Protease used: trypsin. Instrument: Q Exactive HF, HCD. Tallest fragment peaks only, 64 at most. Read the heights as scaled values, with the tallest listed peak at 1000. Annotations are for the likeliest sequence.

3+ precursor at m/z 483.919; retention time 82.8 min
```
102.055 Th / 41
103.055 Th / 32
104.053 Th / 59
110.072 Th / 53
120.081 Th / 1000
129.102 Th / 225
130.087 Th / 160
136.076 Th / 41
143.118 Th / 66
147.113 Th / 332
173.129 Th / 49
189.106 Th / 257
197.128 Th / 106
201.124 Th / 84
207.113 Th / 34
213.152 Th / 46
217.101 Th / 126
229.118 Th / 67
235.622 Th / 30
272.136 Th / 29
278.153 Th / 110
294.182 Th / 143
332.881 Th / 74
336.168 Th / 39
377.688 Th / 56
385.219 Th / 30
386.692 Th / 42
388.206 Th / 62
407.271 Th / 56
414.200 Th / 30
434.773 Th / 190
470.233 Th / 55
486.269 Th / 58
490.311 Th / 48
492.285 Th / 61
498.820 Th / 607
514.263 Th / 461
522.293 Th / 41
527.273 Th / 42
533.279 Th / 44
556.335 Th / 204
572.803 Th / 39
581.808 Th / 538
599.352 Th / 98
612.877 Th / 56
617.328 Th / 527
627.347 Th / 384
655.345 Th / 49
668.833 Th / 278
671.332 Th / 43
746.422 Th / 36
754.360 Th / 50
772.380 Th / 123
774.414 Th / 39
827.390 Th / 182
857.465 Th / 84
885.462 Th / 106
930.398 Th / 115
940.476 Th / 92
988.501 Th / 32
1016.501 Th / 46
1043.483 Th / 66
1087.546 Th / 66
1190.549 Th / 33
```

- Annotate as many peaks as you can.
  * 102.06 = imm. E
* 120.08 = imm. F
* 129.10 = y1-H2O
* 130.09 = y1-NH3
* 147.11 = y1
* 189.11 = a2
* 217.10 = b2
* 294.18 = y2
* 470.23 = int(PRTD)
* 486.27 = int(RTDI)
* 522.29 = y4
* 617.33 = y10²⁺
* 668.83 = y11²⁺
* 1043.48 = b9

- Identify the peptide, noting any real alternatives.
  ICPRTDIEDLFK
Match confidence: 0.99
Probable second peptide in the scan: DRIEIFPSRMAQTIMK (4+), giving b2 272.14, y2 278.15, b3 385.22, y4 492.29, b4 514.26, b5 627.35, b6 774.41